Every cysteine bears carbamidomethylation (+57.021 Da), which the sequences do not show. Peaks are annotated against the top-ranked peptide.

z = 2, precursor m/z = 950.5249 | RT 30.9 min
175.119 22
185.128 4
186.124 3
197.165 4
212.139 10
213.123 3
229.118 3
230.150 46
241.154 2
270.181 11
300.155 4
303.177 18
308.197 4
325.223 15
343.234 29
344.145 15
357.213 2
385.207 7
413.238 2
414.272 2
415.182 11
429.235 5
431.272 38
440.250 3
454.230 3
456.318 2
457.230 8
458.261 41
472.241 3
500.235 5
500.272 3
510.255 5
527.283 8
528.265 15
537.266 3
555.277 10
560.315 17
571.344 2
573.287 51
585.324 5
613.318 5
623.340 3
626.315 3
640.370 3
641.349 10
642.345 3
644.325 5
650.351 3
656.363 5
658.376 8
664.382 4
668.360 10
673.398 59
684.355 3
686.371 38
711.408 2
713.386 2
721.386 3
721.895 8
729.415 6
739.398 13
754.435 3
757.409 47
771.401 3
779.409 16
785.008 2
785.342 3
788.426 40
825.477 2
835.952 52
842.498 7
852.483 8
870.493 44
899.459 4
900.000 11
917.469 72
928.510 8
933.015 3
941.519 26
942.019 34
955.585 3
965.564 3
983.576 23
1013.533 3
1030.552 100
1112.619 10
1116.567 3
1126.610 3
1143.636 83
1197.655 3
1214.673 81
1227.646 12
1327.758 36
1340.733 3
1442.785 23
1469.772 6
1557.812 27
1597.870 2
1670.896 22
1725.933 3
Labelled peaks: y1 +R (175.119), y2 +Q (303.177), y3 +K (431.272), y4 +E (560.315), y5 +L (673.398), y6 +D (788.426), y7 +E (917.469), y8 +L (1030.552), y9 +L (1143.636), y10 +A (1214.673), y11 +L (1327.758), y11(2+) (664.382), y12 +D (1442.785), y12(2+) (721.895), y13 +D (1557.812), y13(2+) (779.409), y14 +L (1670.896), y14(2+) (835.952), y15(2+) +K (900.000), b2 +TK (230.150), b3 +L (343.234), b4 +D (458.261), b5 +D (573.287), b6 +L (686.371), b7 +A (757.409), b8 +L (870.493), b9 +L (983.576), b10 +E (1112.619), b11 +D (1227.646), b12 +L (1340.733), b13 +E (1469.772), b14 +K (1597.870), b15 +Q (1725.933), y6-NH3 (771.401), y7-H2O (899.459), y8-NH3 (1013.533), y9-NH3 (1126.610), y10-NH3 (1197.655), y12-NH3(2+) (713.386), b2-H2O (212.139), b2-NH3 (213.123), b3-H2O (325.223), b4-H2O (440.250), b5-H2O (555.277), b6-H2O (668.360), b7-H2O (739.398), b8-H2O (852.483), b9-H2O (965.564), a6 (658.376), a7 (729.415), a8 (842.498), a9 (955.585), precursor-H2O(2+) (941.519), internal LA (185.128), internal LD (229.118), internal DLA (300.155), internal LDD (344.145), internal KLD (357.213), internal DLAL (413.238), internal DDLA (415.182), internal LDDL (457.230), internal KLDD (472.241), precursor-H2O(2+)+i (942.019)
Potential peptides:
1. TKLDDLALLEDLEKQR 0.99
PTMs: none
Chemical formula: C82H142N22O29
Calculated mass: 1899.0313 Da
Explained intensity: 89%
Bonds covered: 15 of 15
Taxon: Homo sapiens

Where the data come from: This one is from Homo sapiens. Recorded for this sample: strain: HEK293T; material: cells; treatment: control immunoprecipitation. The peptides result from digestion with trypsin. Frag. method: HCD.